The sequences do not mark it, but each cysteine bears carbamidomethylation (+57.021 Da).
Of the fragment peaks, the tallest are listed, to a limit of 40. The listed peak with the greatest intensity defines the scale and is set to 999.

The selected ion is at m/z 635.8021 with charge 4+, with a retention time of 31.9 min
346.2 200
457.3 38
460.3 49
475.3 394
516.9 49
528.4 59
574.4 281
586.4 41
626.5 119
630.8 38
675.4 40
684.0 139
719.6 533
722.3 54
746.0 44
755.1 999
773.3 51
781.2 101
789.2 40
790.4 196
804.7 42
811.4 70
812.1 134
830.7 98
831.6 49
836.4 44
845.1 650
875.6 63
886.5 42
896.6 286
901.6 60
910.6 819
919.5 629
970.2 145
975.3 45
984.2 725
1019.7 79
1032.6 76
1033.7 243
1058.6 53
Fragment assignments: y4 346.2, y5 475.3, y6 574.4, y11++ 626.5, y12++ 684.0, y13++ 719.6, y14++ 755.1, y15++ 811.4, b4 528.4, b5 675.4, b6 790.4, b7 919.5, b7++ 460.3, b8 1032.6, b8++ 516.9, b13++ 781.2, b14++ 845.1, b15++ 910.6, b16++ 984.2, b17++ 1033.7, y5-H2O 457.3, b6-NH3 773.3
Leading candidate: IREEFDELAADRDQMFVEGGGR (confidence 99%)
Elemental formula: C107H166N32O38S
Mass error: +1.2 ppm
Cleavages seen: 14 of 21
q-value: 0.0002
Precursor neutral mass: 2539.179 Da

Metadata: Enzyme used for proteolysis: trypsin. The data come from Orbitrap Fusion Lumos. Fragments were measured at unit resolution, so match them within 0.5 m/z.